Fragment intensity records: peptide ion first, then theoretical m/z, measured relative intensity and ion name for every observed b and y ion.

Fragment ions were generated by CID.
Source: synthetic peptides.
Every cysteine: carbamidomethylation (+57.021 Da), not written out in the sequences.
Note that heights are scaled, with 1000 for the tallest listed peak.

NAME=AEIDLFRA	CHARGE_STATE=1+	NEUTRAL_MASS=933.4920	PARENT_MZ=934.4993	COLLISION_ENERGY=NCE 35
(393.224 50) (y3)
(429.198 70) (b4)
(506.309 1000) (y4)
(542.282 80) (b5)
(621.336 60) (y5)
(689.350 90) (b6)
(734.420 740) (y6)
(845.452 240) (b7)
(863.462 720) (y7)

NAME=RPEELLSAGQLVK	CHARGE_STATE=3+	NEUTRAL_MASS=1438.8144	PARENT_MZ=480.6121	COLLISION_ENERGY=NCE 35
(147.113 70) (y1)
(246.181 80) (y2)
(254.161 40) (b2)
(308.195 40) (y6^2)
(313.169 100) (b5^2)
(351.711 320) (y7^2)
(359.265 40) (y3)
(369.711 1000) (b6^2)
(383.204 60) (b3)
(408.253 90) (y8^2)
(413.227 680) (b7^2)
(448.745 470) (b8^2)
(464.795 20) (y9^2)
(487.324 30) (y4)
(512.246 290) (b4)
(541.285 60) (b10^2)
(544.345 810) (y5)
(593.838 10) (y11^2)
(597.828 180) (b11^2)
(615.382 220) (y6)
(625.330 590) (b5)
(647.362 990) (b12^2)
(702.414 540) (y7)
(738.414 340) (b6)
(815.499 30) (y8)
(825.446 50) (b7)

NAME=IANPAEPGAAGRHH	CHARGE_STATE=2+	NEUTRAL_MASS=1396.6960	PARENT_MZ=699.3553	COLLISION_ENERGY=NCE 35
(299.171 20) (b3)
(401.707 160) (y8^2)
(466.228 30) (y9^2)
(467.261 20) (b5)
(506.258 50) (y4)
(577.295 80) (y5)
(596.304 190) (b6)
(607.295 420) (y12^2)
(621.821 20) (b13^2)
(642.813 40) (y13^2)
(648.332 30) (y6)
(705.354 20) (y7)
(802.407 1000) (y8)
(821.415 30) (b9)
(931.449 50) (y9)
(1213.582 20) (y12)

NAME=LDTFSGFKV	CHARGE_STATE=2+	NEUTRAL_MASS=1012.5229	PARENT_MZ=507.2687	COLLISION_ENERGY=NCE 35
(229.118 444) (b2)
(246.181 222) (y2)
(330.166 222) (b3)
(393.250 111) (y3)
(448.729 444) (b8^2)
(450.271 222) (y4)
(477.234 111) (b4)
(537.303 556) (y5)
(684.372 222) (y6)
(768.356 333) (b7)
(785.419 1000) (y7)
(896.451 333) (b8)
(900.446 111) (y8)

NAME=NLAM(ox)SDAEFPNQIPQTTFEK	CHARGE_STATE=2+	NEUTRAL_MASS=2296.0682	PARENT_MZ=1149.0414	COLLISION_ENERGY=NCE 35
(423.224 20) (y3)
(446.207 20) (b4)
(524.271 30) (y4)
(625.319 70) (y5)
(648.266 30) (b6)
(651.838 20) (y11^2)
(719.303 10) (b7)
(725.372 30) (y12^2)
(789.894 30) (y13^2)
(825.412 10) (y14^2)
(848.345 100) (b8)
(850.430 1000) (y7)
(926.442 30) (y16^2)
(963.515 190) (y8)
(995.414 200) (b9)
(999.959 90) (y17^2)
(1035.478 100) (y18^2)
(1091.573 80) (y9)
(1092.467 50) (b10)
(1205.616 50) (y10)
(1206.510 50) (b11)
(1302.669 500) (y11)
(1334.568 40) (b12)
(1447.652 470) (b13)
(1449.737 200) (y12)
(1544.705 50) (b14)
(1578.780 40) (y13)
(1649.817 50) (y14)
(1764.844 30) (y15)
(1773.811 20) (b16)
(1851.876 30) (y16)
(1874.859 30) (b17)

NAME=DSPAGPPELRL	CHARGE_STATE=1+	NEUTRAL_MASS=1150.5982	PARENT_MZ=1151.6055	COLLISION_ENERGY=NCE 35
(401.287 30) (y3)
(724.435 30) (y6)
(781.457 30) (y7)
(852.494 20) (y8)
(949.547 50) (y9)
(1020.511 40) (b10)
(1036.579 1000) (y10)

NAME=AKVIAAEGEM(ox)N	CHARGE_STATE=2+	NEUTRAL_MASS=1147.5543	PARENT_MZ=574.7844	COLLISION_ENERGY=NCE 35
(200.139 90) (b2)
(280.096 220) (y2)
(299.208 80) (b3)
(342.208 20) (b7^2)
(370.719 70) (b8^2)
(409.139 50) (y3)
(412.292 630) (b4)
(435.240 30) (b9^2)
(466.160 630) (y4)
(483.329 680) (b5)
(508.758 380) (b10^2)
(539.266 30) (y10^2)
(554.366 1000) (b6)
(595.203 580) (y5)
(666.240 790) (y6)
(683.409 950) (b7)
(737.277 910) (y7)
(740.430 60) (b8)
(850.361 180) (y8)
(869.473 210) (b9)
(949.430 140) (y9)
(1016.508 280) (b10)